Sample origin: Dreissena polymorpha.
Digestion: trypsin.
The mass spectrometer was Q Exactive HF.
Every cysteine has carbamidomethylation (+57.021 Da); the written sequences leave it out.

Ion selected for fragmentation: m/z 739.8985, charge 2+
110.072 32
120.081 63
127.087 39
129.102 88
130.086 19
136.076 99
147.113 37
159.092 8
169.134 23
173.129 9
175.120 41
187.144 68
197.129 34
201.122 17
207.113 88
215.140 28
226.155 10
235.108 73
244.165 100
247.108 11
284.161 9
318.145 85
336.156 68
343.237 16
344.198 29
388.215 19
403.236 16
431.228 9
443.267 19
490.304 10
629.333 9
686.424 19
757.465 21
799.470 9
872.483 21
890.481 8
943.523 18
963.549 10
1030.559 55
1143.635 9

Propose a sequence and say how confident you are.
AYTLSADAPVFVPK [very strong]

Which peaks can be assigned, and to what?
120.081,F immonium
129.102,y1-H2O
130.086,y1-NH3
136.076,Y immonium
147.113,y1
169.134,int(PV-CO)
173.129,int(LS-CO)
187.144,int(TL-CO)
197.129,int(PV)
201.122,int(LS)
207.113,a2
215.140,int(TL)
226.155,y2-H2O
235.108,b2
244.165,y2
318.145,b3-H2O
336.156,b3
343.237,y3
344.198,int(PVF)
431.228,b4-H2O
443.267,int(PVFV)
490.304,y4
686.424,y6
757.465,y7
872.483,y8
943.523,y9
1030.559,y10
1143.635,y11

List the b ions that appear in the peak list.
b2 and b3.